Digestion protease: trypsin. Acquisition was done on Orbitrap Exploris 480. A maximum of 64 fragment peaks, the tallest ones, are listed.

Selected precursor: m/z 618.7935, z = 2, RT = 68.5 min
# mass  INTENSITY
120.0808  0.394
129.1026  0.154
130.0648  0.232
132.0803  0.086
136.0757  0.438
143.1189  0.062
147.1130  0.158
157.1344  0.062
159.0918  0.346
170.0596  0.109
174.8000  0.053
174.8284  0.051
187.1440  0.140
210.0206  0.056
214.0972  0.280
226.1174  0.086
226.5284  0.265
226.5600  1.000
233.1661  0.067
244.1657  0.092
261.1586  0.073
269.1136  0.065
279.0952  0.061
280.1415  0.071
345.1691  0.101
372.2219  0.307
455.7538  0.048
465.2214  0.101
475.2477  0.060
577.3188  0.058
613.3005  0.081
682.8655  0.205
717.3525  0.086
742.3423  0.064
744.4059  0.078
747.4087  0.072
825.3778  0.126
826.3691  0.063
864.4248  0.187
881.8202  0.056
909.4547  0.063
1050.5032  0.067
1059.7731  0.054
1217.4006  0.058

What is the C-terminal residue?
Residue: lysine (K).

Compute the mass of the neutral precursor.
1235.572 Da [(m/z − 1.00728) × 2].

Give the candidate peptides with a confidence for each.
WWFNQDNVK
Est. probability: 0.99

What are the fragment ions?
120.08: imm(F); 129.10: y1-H2O; 147.11: y1; 159.09: imm(W); 345.17: a2; 475.25: y4; 717.35: y6; 864.42: y7; 1050.50: y8